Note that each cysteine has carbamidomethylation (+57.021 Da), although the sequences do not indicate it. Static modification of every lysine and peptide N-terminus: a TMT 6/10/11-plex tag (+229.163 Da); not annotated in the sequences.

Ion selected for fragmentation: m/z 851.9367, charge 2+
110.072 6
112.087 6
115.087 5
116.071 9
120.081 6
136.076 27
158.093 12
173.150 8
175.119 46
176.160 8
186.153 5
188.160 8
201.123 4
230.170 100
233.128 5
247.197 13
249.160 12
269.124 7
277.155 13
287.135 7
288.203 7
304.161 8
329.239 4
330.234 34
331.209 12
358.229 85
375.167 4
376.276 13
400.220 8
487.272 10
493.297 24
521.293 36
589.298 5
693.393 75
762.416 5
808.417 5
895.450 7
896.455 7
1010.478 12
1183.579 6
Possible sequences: {"QYPYNN(deam)LYLER": "99%"}
PTMs: deamidation on N6
Elemental formula: C76[13C]4H116N17[15N]O23
Precursor mass error: +1.4 ppm
Share of listed intensity explained: 78%
Bonds covered: 6 of 10
Source protein: NADH dehydrogenase [ubiquinone] 1 beta subcomplex subunit 8, mitochondrial (Ndufb8, Q9D6J5)
Neutral mass: 1701.859 Da
Residues the ladder does not order: P3-N5, L7-L9
Peak labels: 175.119 (y1) | 304.161 (y2) | 693.393 (y5) | 808.417 (y6) | 358.229 (b1) | 521.293 (b2) | 895.450 (b5) | 1010.478 (b6) | 158.093 (y1-NH3) | 287.135 (y2-NH3) | 400.220 (y3-NH3) | 330.234 (a1) | 493.297 (a2) | 249.160 (LY-CO internal) | 277.155 (LY internal) | 375.167 (PYN internal) | 112.087 (imm. R-NH3) | 136.076 (imm. Y) | 230.170 (intact tag) | 896.455 (b5+i)

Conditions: The sample material stems from Mus musculus. Sample conditions: strain: C57BL/6 background; material: tibialis anterior muscle; health: mixed: healthy and Duchenne muscular dystrophy models; multiplexed genotypes: wild type, mdx, mdx52 (3 mice each); fraction: IEF fraction 28. Cleaved with trypsin. The instrument in this experiment was Q Exactive; ions were fragmented by HCD.